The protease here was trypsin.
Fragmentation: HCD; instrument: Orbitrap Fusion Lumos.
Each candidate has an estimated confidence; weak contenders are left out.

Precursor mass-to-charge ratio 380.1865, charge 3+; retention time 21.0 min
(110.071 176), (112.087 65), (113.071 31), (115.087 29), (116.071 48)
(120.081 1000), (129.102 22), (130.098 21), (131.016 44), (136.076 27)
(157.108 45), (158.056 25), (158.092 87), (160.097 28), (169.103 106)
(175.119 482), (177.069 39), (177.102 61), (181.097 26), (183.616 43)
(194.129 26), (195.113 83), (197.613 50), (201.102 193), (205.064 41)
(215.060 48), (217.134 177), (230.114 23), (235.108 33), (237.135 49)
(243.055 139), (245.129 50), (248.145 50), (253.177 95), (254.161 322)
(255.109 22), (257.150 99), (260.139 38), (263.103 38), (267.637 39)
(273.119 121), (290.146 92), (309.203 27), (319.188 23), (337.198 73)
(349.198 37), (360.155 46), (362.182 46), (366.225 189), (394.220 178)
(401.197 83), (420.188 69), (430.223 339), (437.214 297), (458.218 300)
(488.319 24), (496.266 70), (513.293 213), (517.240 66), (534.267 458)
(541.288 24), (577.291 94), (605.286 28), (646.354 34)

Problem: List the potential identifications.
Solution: RPM(ox)GFPFDR (98%)

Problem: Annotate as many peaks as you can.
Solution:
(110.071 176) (n/a), (112.087 65) (imm R-NH3), (113.071 31) (n/a), (115.087 29) (n/a), (116.071 48) (n/a)
(120.081 1000) (imm F), (129.102 22) (n/a), (130.098 21) (n/a), (131.016 44) (n/a), (136.076 27) (n/a)
(157.108 45) (y1-H2O), (158.056 25) (n/a), (158.092 87) (y1-NH3), (160.097 28) (n/a), (169.103 106) (n/a)
(175.119 482) (y1), (177.069 39) (M(ox)G-CO internal), (177.102 61) (n/a), (181.097 26) (n/a), (183.616 43) (n/a)
(194.129 26) (n/a), (195.113 83) (n/a), (197.613 50) (n/a), (201.102 193) (b3^2), (205.064 41) (M(ox)G internal)
(215.060 48) (n/a), (217.134 177) (FP-CO internal), (230.114 23) (n/a), (235.108 33) (FD-CO internal), (237.135 49) (b2-NH3)
(243.055 139) (n/a), (245.129 50) (FP internal), (248.145 50) (n/a), (253.177 95) (n/a), (254.161 322) (b2)
(255.109 22) (n/a), (257.150 99) (n/a), (260.139 38) (n/a), (263.103 38) (FD internal), (267.637 39) (y4^2)
(273.119 121) (y2-NH3), (290.146 92) (y2), (309.203 27) (n/a), (319.188 23) (n/a), (337.198 73) (b3-CH4SO)
(349.198 37) (n/a), (360.155 46) (PFD internal), (362.182 46) (n/a), (366.225 189) (n/a), (394.220 178) (b4-CH4SO)
(401.197 83) (b3), (420.188 69) (y3-NH3), (430.223 339) (a4), (437.214 297) (y3), (458.218 300) (b4)
(488.319 24) (n/a), (496.266 70) (n/a), (513.293 213) (n/a), (517.240 66) (y4-NH3), (534.267 458) (y4)
(541.288 24) (b5-CH4SO), (577.291 94) (a5), (605.286 28) (b5), (646.354 34) (n/a)